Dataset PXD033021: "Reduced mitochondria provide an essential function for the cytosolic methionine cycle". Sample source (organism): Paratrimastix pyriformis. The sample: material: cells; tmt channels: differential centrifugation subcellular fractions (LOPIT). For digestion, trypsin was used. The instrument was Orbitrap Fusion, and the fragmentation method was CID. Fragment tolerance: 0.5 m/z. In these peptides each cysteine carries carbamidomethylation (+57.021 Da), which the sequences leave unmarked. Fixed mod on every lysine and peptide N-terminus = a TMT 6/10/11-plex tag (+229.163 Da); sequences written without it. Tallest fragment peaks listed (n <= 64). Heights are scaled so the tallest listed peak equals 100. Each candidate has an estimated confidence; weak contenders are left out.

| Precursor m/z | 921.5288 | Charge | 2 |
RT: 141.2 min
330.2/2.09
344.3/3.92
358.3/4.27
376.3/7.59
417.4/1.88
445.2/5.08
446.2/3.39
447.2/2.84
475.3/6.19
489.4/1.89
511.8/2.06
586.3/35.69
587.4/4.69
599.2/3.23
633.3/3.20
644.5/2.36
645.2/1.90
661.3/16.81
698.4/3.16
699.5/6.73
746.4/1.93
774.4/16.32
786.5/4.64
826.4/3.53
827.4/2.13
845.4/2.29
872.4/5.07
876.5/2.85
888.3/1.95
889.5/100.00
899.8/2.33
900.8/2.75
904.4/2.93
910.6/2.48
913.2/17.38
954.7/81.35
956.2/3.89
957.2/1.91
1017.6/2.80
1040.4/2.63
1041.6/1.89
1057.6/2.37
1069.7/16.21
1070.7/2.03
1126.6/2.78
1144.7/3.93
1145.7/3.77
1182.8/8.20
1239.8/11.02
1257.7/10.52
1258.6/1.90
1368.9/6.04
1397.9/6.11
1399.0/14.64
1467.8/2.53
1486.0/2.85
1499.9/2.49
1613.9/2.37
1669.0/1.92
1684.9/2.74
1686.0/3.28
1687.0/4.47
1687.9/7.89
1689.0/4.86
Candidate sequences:
1. GASPGVQTILQCLIR, 0.55
2. something unlisted, 0.45
Precursor neutral mass: 1841.043 Da
Annotation:
330.2,a2
358.3,b2
417.4,a3
445.2,b3
599.2,b5
698.4,b6
699.5,y12++
826.4,b7
827.4,b7 iso1
910.6,b8-NH3
1040.4,b9
1041.6,b9 iso1
1126.6,y9-H2O
1144.7,y9
1397.9,y12
1467.8,y13-NH3